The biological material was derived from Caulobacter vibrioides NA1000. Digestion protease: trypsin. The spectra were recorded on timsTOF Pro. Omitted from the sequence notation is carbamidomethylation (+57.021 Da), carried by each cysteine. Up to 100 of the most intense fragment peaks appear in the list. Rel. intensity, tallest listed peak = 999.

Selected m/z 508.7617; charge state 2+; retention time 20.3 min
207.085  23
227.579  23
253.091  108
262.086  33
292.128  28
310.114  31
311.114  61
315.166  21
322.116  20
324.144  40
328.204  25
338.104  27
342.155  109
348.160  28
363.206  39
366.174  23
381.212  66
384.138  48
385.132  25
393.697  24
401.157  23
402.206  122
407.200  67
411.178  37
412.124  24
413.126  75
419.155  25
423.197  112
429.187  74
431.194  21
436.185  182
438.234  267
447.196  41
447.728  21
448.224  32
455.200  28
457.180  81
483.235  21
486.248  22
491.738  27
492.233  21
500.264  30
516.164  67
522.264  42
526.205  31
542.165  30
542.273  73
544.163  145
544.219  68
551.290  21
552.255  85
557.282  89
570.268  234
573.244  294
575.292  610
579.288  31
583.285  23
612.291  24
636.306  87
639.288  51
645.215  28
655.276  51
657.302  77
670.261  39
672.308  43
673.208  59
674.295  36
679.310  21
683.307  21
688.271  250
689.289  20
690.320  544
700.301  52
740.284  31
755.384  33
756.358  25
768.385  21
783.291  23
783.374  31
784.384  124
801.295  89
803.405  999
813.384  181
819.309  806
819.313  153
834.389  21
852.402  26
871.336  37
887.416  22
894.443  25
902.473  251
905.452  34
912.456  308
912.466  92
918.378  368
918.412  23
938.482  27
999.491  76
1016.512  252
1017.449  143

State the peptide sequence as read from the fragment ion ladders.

The 2+ precursor at m/z 508.7617 corresponds to a neutral mass of 1015.509 Da.

The y ladder begins at 19.018 (water plus a proton) and is read from the C-terminus:
y 381.212: +362.194 = a gap of unknown composition
y 438.234: +57.022 = G
y 575.292: +137.058 = H
y 690.320: +115.028 = D
y 803.405: +113.085 = L/I
y 902.473: +99.068 = V
Intact peptide (MH+) less the final y ion: 114.04 = N

b series, read from the N-terminus, beginning at a proton (1.007):
b 579.288: +578.281 = a gap of unknown composition
b 636.306: +57.018 = G
b 783.374: +147.068 = F
From the last b ion up to MH+ less water: 215.13 = a gap that may be K + S (this step gives no order)

These steps get as far as NVLDHGF(215.13 Da), leaving the gaps open. L stands for leucine or isoleucine, which have the same mass.

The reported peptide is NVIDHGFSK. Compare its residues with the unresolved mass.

SK weighs 215.127, for the gap of 215.13.
Whole peptide: calculated 1015.509 Da, measured 1015.509.

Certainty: confident, 99%
Fragment assignments: 292.128 is int(GFS); 310.114 is int(DHG); 342.155 is int(HGF); 363.206 is y3-H2O; 366.174 is int(IDH); 381.212 is y3; 393.697 is y7-NH3^2; 402.206 is y7^2; 423.197 is int(IDHG); 429.187 is int(HGFS); 438.234 is y4; 457.180 is int(DHGF); 551.290 is a5; 557.282 is y5-H2O; 575.292 is y5; 579.288 is b5; 636.306 is b6; 672.308 is y6-H2O; 690.320 is y6; 755.384 is a7; 783.374 is b7; 803.405 is y7; 852.402 is b8-H2O; 902.473 is y8; 1016.512 is prec